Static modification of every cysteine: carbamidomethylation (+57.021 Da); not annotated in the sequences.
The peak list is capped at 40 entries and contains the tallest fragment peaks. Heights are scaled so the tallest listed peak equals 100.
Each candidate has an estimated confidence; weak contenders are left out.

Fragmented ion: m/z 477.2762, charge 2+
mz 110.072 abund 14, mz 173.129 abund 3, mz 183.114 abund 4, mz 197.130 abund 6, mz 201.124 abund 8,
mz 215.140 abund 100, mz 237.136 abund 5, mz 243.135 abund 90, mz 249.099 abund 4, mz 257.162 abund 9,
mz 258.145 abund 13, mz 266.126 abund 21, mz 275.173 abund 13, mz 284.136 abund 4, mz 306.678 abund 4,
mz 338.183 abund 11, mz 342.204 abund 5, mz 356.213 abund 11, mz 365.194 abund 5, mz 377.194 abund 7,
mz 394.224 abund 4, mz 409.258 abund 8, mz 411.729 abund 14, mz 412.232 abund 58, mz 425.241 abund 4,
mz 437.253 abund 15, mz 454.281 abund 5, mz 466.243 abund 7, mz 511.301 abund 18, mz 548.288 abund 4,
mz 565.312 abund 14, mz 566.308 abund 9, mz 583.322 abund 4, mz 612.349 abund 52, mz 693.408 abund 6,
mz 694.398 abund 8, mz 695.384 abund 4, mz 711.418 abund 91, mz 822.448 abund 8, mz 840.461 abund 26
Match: LEVTVHQK (confident, 99%)
Modified residues: none | Molecular formula: C42H72N12O13 | Precursor error: +3.8 ppm | Matched intensity: 90% | Organism: Homo sapiens
Fragment ions: a2 (215.140); y6 (711.418); b2 (243.135); y3 (412.232); y5 (612.349); y7 (840.461); internal HQ (266.126); y4 (511.301); internal VTVH (437.253); imm. H (110.072); y7-H2O++ (411.729); y2-NH3 (258.145); y2 (275.173); internal TVH (338.183); y6++ (356.213); y2-H2O (257.162); internal VT (201.124); y7-H2O (822.448); y6-NH3 (694.398); internal TVHQ (466.243); y6-H2O (693.408); internal VHQ (365.194); internal VH (237.136); b3 (342.204); y3-H2O (394.224); internal VT-H2O (183.114); y5++ (306.678); b4-H2O (425.241); internal VT-CO (173.129)

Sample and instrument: This sample is of Homo sapiens origin. The fragmentation method was HCD.